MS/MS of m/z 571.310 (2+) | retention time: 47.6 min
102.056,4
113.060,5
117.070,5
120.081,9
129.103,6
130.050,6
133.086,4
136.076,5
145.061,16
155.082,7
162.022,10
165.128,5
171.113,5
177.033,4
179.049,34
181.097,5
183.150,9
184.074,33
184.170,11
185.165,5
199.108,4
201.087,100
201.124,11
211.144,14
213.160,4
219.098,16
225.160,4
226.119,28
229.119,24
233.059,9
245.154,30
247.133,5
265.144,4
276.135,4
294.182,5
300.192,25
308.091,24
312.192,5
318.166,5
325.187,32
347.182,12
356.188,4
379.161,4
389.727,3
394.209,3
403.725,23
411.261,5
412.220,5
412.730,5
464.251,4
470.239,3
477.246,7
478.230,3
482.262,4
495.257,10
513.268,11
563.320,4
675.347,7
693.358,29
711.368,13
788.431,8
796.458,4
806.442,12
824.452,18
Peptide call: PQVSTPTLVEA (prob. 99%)
Mods: none
Bonds covered: 7 of 10
From protein: Albumin (Alb, P07724)
Residues: 440-450
Measured neutral mass: 1140.605 Da
Order not shown by the fragments: P1-Q2, P6-T7, E10-A11
Peak annotations:
201.087 → y2-H2O
325.187 → b3
693.358 → b7-H2O
226.119 → b2
824.452 → b8
219.098 → y2
711.368 → b7
806.442 → b8-H2O
513.268 → b5
495.257 → b5-H2O
318.166 → y3
312.192 → internal PTL
412.220 → b4
411.261 → internal PTLV
294.182 → internal PTL-H2O
102.056 → imm. E
796.458 → a8
394.209 → b4-H2O

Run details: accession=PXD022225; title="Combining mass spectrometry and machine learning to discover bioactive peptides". The specimen is from Mus musculus. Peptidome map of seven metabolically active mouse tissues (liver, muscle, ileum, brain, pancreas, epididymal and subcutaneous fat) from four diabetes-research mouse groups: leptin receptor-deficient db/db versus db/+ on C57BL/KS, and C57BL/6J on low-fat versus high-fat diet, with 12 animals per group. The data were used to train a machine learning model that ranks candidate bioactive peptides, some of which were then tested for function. Digestion enzyme: none used. Fragmentation type: HCD.